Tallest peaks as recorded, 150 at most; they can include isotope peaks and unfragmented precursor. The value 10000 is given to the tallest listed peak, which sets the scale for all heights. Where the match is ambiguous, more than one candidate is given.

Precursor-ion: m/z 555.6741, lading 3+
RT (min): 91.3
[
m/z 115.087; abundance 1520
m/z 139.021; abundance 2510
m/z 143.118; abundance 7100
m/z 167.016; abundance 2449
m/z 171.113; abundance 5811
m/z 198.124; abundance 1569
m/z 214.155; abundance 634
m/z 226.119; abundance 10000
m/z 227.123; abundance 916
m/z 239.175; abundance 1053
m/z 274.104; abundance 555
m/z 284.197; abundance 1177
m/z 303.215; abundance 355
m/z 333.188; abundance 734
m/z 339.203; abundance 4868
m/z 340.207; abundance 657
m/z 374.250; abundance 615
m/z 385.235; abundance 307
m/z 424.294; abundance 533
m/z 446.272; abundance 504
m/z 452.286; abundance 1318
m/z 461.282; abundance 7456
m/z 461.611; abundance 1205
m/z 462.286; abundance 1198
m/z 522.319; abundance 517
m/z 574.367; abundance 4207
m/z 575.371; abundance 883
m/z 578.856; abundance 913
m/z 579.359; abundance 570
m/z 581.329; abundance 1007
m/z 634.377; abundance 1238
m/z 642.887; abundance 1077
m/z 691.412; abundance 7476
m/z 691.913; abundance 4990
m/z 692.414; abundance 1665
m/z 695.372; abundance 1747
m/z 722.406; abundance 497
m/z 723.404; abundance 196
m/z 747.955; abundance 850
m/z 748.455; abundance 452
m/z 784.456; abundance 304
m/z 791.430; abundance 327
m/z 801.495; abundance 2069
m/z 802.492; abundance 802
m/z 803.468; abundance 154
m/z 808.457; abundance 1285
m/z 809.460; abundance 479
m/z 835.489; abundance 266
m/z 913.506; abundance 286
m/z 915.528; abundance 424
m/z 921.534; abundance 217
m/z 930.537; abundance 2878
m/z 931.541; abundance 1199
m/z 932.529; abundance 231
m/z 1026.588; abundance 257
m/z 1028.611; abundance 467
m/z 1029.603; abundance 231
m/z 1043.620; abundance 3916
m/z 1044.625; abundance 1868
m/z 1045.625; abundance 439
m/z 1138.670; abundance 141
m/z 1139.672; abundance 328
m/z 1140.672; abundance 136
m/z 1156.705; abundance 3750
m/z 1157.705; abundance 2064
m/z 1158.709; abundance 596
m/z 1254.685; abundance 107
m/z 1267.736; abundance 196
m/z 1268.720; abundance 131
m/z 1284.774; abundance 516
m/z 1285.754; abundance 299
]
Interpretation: GLLPQILENLLSARK (very high, 99%)
Mods: none
Molecular formula: C75H133N21O21
Calculated monoisotopic mass: 1663.9985 Da
Precursor mass error: +1.2 ppm
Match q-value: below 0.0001
Protein: DNA polymerase delta catalytic subunit (Pold1, P52431)
Position in protein: 652-666
Species: Mus musculus
Observed mass: 1664.000 Da
Order not fixed by the main ion series: G1-L2, N9-L10, R14-K15
Interpreted peaks: y2 = 303.22, y3 = 374.25, y4 = 461.28, y5 = 574.37, y7 = 801.50, y8 = 930.54, y9 = 1043.62, y9(2+) = 522.32, y10 = 1156.71, y10(2+) = 578.86, y11 = 1284.77, y11(2+) = 642.89, y12(2+) = 691.41, y13(2+) = 747.96, b2 = 171.11, b3 = 284.20, y8-NH3 = 913.51, y9-NH3 = 1026.59, y10-NH3 = 1139.67, y11-NH3 = 1267.74, y11-NH3(2+) = 634.38, a2 = 143.12, PQ-CO internal = 198.12, PQ internal = 226.12, LPQ internal = 339.20, LLPQ internal = 452.29, PQILE internal = 581.33, PQILEN internal = 695.37, PQ internal 13C = 227.12, LPQ internal 13C = 340.21, y4 13C = 462.29, y5 13C = 575.37, y10(2+) 13C = 579.36, y12(2+) 13C = 691.91, y12(2+) 13C2 = 692.41, y13(2+) 13C = 748.46, y7 13C = 802.49, y8 13C = 931.54, y9 13C = 1044.63, y9 13C2 = 1045.63, y10-NH3 13C = 1140.67, y10 13C = 1157.71, y10 13C2 = 1158.71

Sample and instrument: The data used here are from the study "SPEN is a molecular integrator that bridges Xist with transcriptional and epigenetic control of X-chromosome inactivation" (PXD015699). In terms of species, the sample is from Mus musculus. Sample conditions: material: nuclear extract; extract: GFP-trap immunoprecipitate. Digest: trypsin. Fragment spectra were generated by HCD and measured on Q Exactive HF-X.